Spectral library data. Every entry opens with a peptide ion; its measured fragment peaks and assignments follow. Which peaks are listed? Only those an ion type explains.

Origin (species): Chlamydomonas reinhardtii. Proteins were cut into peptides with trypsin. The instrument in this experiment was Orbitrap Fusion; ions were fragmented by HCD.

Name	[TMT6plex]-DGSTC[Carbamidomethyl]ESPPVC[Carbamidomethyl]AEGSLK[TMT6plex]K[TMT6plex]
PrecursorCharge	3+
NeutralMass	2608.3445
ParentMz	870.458
m/e, height %, Annotation
133.04, 7, Imm-C(cam)
230.17, 40, intact tag
345.20, 19, b1
376.28, 23, y1
454.21, 6, int. PPVC[Carbamidomethyl]
489.25, 11, b3
495.84, 32, y5++
590.30, 16, b4
595.88, 10, y7++
675.90, 18, y8++
722.34, 7, a5
733.53, 14, y2
750.33, 17, b5
773.96, 19, y10++
822.48, 97, y11++
846.62, 10, y3
851.38, 13, a6
864.45, 36, prec-H2O+++
866.00, 22, y12++
879.37, 45, b6
933.66, 9, y4
938.42, 17, a7
948.39, 32, b7-H2O
966.41, 100, b7
990.68, 30, y5
1117.55, 14, b17++
1119.73, 20, y6
1133.08, 10, y17++
1190.74, 17, y7
1259.59, 12, b10
1350.80, 32, y8
1546.91, 12, y10
//
Match probability: 0.99

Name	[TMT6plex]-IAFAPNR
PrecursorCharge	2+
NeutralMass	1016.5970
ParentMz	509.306
m/e, height %, Annotation
112.09, 7, Imm-R-NH3
120.08, 4, Imm-F
158.09, 7, y1-NH3
175.12, 44, y1
212.10, 8, int. PN
229.13, 6, y4++
230.17, 62, intact tag
272.13, 10, y2-NH3
315.26, 23, a1
343.25, 30, b1
369.19, 37, y3-NH3
386.21, 12, y3
386.30, 3, a2
414.29, 26, b2
440.23, 8, y4-NH3
500.30, 11, prec-H2O++
500.79, 28, prec-NH3++
533.36, 7, a3
561.36, 50, b3
604.41, 5, a4
632.40, 100, b4
658.33, 3, y6-NH3
675.36, 69, y6
//
Match probability: 0.98